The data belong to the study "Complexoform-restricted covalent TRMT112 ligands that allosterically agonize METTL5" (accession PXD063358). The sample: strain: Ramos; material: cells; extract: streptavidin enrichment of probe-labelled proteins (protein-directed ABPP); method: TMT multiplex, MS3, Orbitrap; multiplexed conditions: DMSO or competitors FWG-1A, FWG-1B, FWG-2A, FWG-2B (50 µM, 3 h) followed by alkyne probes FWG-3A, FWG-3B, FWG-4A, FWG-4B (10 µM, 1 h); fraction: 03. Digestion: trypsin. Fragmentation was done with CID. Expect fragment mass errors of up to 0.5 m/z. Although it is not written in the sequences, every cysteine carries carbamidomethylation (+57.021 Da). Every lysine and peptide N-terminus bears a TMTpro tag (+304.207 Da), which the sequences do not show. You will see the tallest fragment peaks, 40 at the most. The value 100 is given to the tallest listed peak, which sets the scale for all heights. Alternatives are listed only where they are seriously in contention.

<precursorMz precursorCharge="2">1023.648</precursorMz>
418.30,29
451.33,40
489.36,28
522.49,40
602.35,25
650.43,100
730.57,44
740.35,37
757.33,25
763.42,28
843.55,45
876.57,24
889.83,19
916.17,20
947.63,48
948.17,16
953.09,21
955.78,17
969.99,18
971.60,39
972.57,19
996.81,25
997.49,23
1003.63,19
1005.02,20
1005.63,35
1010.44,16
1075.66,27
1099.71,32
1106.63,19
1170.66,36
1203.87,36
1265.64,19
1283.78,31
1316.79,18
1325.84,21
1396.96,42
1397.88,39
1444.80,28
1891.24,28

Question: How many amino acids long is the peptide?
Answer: 15 residues in total.

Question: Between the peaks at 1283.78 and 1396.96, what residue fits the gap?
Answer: For a gap of 113.18, the match is leucine or isoleucine (L/I), with residue mass 113.08.

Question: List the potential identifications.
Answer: LAIQLGAQALLGAAK (very high, 99%)

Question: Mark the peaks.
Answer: 650.43 -> y4, 947.63 -> y7, 843.55 -> b5, 730.57 -> b4, 1396.96 -> b11, 522.49 -> y2, 451.33 -> y1, 971.60 -> b7, 1397.88 -> b11 isotope, 1170.66 -> b9, 1203.87 -> y10, 1099.71 -> b8, 1283.78 -> b10, 418.30 -> b1, 489.36 -> b2, 763.42 -> y5, 1444.80 -> y12, 1075.66 -> y8, 602.35 -> b3 or y10++, 876.57 -> y6, 1265.64 -> b10-H2O, 972.57 -> b7 isotope, 1316.79 -> y11

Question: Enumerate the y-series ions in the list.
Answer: y1, y2, y4, y5, y6, y7, y8, y10, y11 and y12.

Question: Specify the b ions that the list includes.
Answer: b1, b2, b4, b5, b7, b8, b9, b10 and b11.